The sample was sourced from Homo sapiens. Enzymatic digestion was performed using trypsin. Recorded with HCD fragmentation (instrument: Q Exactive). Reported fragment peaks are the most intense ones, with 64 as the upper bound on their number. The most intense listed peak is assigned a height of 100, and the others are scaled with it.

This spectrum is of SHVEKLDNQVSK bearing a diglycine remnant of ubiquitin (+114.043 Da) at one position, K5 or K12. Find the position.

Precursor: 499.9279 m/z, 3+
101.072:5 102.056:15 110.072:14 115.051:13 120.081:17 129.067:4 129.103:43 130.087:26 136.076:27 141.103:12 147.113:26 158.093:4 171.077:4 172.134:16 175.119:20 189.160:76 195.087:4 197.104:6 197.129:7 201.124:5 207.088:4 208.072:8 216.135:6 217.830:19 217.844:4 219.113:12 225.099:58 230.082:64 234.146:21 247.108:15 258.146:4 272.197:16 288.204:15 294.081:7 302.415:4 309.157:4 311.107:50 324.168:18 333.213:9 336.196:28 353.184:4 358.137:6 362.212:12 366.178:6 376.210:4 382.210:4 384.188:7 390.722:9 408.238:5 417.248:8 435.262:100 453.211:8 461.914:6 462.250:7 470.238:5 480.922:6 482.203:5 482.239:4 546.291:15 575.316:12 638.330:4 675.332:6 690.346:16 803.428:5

ion(s): y1 at 147.113, y2 at 234.146 and y6 at 690.346 | fits: K5 | does not fit: K12. The site is K5, that is, SHVEK[+114.0429]LDNQVSK.

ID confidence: 99%
Explained peaks:
| m/z | ion |
|---|---|
| 225.099 | b2 |
| 129.103 | y1-H2O |
| 130.087 | y1-NH3 |
| 147.113 | y1 |
| 234.146 | y2 |
| 324.168 | b3 |
| 690.346 | y6 |
| 102.056 | imm E |
| 110.072 | imm H |
| 575.316 | y5 |
| 333.213 | y3 |
| 453.211 | b4 |
| 358.137 | internal DNQ |
| 197.104 | a2 |
| 216.135 | y2-H2O |
| 366.178 | internal HVE |
| 101.072 | imm Q |
| 803.428 | y7 |
| 207.088 | b2-H2O |